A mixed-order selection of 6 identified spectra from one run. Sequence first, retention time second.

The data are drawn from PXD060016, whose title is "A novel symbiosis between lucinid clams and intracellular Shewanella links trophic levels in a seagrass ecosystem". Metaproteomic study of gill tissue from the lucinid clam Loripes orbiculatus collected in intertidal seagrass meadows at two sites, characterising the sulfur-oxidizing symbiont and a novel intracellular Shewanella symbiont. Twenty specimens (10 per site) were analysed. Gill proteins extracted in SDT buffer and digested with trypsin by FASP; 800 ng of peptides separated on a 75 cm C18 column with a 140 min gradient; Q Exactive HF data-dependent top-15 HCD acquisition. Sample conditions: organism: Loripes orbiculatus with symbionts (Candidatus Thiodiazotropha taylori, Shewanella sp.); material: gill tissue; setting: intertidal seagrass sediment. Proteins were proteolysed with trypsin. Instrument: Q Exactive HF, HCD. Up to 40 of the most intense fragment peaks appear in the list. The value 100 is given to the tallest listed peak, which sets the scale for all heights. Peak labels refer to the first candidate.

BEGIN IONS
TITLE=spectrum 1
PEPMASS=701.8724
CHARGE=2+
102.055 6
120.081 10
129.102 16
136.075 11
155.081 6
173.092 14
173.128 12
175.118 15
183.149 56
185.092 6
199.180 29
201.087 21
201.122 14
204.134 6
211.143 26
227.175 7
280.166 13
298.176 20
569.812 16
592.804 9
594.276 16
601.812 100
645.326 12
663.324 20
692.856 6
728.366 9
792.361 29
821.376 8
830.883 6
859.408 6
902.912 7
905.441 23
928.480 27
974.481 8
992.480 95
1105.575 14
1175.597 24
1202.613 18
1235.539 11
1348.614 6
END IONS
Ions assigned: 175.12 y1+ | 663.32 y5+ | 792.36 y6+ | 905.44 y7+ | 992.48 y8+ | 1105.58 y9+ | 1202.61 y10+ | 601.81 y10++ | 645.33 y11++ | 201.12 b2+ | 298.18 b3+ | 728.37 y6-CH4SO+ | 928.48 y8-CH4SO+ | 974.48 y8-H2O+ | 569.81 y10-CH4SO++ | 592.80 y10-H2O++ | 280.17 b3-H2O+ | 173.13 a2+ | 692.86 precursor-H2O++ | 183.15 internal PI-CO | 185.09 internal SP | 211.14 internal PI | 102.06 immonium E
Rank 1: ISPISLENM[+15.9949]QVR, probability 0.99
Eluted at 72.7 min

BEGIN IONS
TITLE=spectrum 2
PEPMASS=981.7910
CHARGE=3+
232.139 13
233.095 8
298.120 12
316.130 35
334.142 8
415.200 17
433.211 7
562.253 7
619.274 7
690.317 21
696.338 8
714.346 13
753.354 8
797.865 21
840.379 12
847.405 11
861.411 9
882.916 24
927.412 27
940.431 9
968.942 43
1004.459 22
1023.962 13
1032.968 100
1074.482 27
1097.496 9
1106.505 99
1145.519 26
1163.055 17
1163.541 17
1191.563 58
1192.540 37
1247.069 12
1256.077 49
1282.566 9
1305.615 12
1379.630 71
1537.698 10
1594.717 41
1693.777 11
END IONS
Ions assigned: 232.14 y2+ | 696.34 y6+ | 753.35 y7+ | 840.38 y8+ | 927.41 y9+ | 1074.48 y10+ | 1145.52 y11+ | 1282.57 y12+ | 1379.63 y13+ | 690.32 y13++ | 1537.70 y15+ | 1594.72 y16+ | 797.87 y16++ | 1693.78 y17+ | 847.41 y17++ | 882.92 y18++ | 940.43 y19++ | 968.94 y20++ | 1004.46 y21++ | 1032.97 y22++ | 1106.51 y23++ | 1163.06 y24++ | 1191.56 y25++ | 1256.08 y26++ | 1305.62 y27++ | 233.10 b2+ | 334.14 b3+ | 433.21 b4+ | 562.25 b5+ | 619.27 b6+ | 1023.96 y22-H2O++ | 1097.50 y23-H2O++ | 1247.07 y26-H2O++ | 316.13 b3-H2O+ | 415.20 b4-H2O+ | 714.35 b7-H2O+ | 861.41 b8-H2O+
Rank 1: MTTVEGLFGAGDAVGGTPHAFSSGSFTEGR, probability 0.99
Eluted at 113.7 min

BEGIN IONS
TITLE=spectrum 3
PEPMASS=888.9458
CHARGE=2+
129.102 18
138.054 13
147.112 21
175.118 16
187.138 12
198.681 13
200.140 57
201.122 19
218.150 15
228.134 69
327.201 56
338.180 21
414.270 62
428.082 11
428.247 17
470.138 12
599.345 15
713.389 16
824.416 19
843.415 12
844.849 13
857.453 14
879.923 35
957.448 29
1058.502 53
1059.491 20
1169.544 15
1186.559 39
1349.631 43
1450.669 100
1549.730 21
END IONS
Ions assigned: 147.11 y1+ | 218.15 y2+ | 414.27 y4+ | 599.35 y6+ | 713.39 y7+ | 957.45 y9+ | 1058.50 y10+ | 1186.56 y11+ | 1349.63 y12+ | 1450.67 y13+ | 1549.73 y14+ | 228.13 b2+ | 327.20 b3+ | 428.25 b4+ | 129.10 y1-H2O+ | 201.12 y2-NH3+ | 824.42 y8-H2O+ | 1169.54 y11-NH3+ | 200.14 a2+ | 879.92 precursor-H2O++
Rank 1: NLVTYQTDENGQPVAK, probability 0.99
Eluted at 58.3 min

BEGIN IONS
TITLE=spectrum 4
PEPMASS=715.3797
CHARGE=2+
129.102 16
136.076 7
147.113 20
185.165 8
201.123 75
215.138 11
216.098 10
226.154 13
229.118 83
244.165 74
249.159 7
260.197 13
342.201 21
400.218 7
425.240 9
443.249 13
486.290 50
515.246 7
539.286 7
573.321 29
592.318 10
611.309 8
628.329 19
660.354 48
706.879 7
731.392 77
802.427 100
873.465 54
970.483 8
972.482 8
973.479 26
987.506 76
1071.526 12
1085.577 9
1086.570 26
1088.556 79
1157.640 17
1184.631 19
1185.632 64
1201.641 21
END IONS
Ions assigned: 147.11 y1+ | 260.20 y2+ | 486.29 y4+ | 573.32 y5+ | 660.35 y6+ | 731.39 y7+ | 802.43 y8+ | 873.47 y9+ | 987.51 y10+ | 1088.56 y11+ | 1201.64 y12+ | 229.12 b2+ | 342.20 b3+ | 443.25 b4+ | 628.33 b6+ | 129.10 y1-H2O+ | 970.48 y10-NH3+ | 1071.53 y11-NH3+ | 592.32 y12-H2O++ | 425.24 b4-H2O+ | 539.29 b5-H2O+ | 201.12 a2+ | 215.14 internal LT | 216.10 internal TN | 400.22 internal LTNA
Rank 1: DILTNAAASSPELK, probability 0.99
Eluted at 77.7 min

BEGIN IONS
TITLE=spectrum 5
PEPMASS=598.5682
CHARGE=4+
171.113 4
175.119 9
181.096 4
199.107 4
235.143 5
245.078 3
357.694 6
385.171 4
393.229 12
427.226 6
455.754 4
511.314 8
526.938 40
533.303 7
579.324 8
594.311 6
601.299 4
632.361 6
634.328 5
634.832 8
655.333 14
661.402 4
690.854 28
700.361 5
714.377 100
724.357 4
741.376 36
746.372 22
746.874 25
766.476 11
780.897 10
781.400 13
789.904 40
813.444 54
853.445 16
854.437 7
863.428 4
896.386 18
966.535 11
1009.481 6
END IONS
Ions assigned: 175.12 y1+ | 579.32 y4+ | 853.45 y6+ | 427.23 y6++ | 966.54 y7+ | 533.30 y8++ | 655.33 y10++ | 690.85 y11++ | 741.38 y12++ | 789.90 y13++ | 526.94 y13+++ | 714.38 b6+ | 357.69 b6++ | 813.44 b7+ | 455.75 b8++ | 780.90 y13-H2O++ | 781.40 y13-NH3++ | 594.31 precursor-NH3++++ | 171.11 internal PT-CO | 181.10 internal PT-H2O | 199.11 internal PT | 245.08 internal ED | 385.17 internal PTAD
Rank 1: LLRSEDVPTADEVLHHFKER, probability 0.99
Eluted at 126.8 min

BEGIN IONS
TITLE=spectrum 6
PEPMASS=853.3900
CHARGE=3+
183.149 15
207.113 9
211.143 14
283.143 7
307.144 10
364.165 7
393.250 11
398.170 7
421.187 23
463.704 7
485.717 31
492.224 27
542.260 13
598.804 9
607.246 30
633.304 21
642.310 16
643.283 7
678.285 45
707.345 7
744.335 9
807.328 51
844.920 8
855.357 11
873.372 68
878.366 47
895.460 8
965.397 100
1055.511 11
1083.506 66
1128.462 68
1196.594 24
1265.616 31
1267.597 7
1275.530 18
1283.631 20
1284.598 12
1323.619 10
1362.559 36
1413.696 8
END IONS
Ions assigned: 307.14 y2+ | 364.17 y3+ | 421.19 y4+ | 492.22 y5+ | 607.25 y6+ | 678.29 y7+ | 807.33 y8+ | 878.37 y9+ | 965.40 y10+ | 1128.46 y11+ | 1275.53 y12+ | 1362.56 y13+ | 643.28 b5+ | 744.34 b6+ | 873.37 b7+ | 485.72 b8++ | 1083.51 b9+ | 542.26 b9++ | 1196.59 b10+ | 598.80 b10++ | 1283.63 b11+ | 642.31 b11++ | 855.36 b7-H2O+ | 1265.62 b11-H2O+ | 633.30 b11-H2O++ | 707.35 b12-NH3++ | 1055.51 a9+ | 183.15 internal PL-CO | 211.14 internal PL | 398.17 internal SFY
Rank 1: VYHDQTEPLISFYSAEADAGGC[+57.0215]K, probability 0.99
Eluted at 87.0 min